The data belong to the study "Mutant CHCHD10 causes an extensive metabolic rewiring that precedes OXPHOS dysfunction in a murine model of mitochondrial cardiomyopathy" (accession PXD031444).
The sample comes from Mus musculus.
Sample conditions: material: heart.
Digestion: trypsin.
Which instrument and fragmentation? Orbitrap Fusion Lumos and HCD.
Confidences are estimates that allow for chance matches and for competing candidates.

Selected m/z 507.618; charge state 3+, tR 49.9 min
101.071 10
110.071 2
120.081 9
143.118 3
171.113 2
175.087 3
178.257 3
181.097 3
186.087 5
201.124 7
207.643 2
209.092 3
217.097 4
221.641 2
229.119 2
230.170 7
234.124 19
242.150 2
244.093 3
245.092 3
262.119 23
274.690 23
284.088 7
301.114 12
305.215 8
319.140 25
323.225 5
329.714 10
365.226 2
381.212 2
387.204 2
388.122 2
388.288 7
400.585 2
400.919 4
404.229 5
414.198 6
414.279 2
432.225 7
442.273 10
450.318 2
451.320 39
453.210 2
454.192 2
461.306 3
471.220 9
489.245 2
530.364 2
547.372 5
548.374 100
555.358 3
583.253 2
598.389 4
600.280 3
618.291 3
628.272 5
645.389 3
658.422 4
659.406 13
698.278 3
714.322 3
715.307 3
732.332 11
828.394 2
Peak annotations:
451.320,y1 +K[TMTpro]
548.374,y2 +P
274.690,y2^2
262.119,b2 +NF
319.140,b3 +G
432.225,b4 +I
489.245,b5 +G
732.332,b7 +QD
530.364,y2-H2O
658.422,y3-H2O
659.406,y3-NH3
245.092,b2-NH3
600.280,b6-NH3
714.322,b7-H2O
715.307,b7-NH3
828.394,b8-NH3
234.124,a2
404.229,a4
143.118,int. GI-CO
171.113,int. GI
186.087,int. GQ
201.124,int. DI-CO
229.119,int. DI
242.150,int. IQ
244.093,int. QD
301.114,int. GQD
414.198,int. IGQD
101.071,imm Q
120.081,imm F
305.215,tag ion
Call: NFGIGQDIQPK[TMTpro]
Match probability: 99%
Modified residues: a TMTpro tag on K11
Formula: C62[13C]7H110N16[15N]2O20
Intensity explained: 73%
Cleavages seen: 7 of 10
Source protein: Large ribosomal subunit protein eL8 (Rpl7a, P12970)
Residues: 38-48
Organism: Mus musculus
Observed mass: 1519.832 Da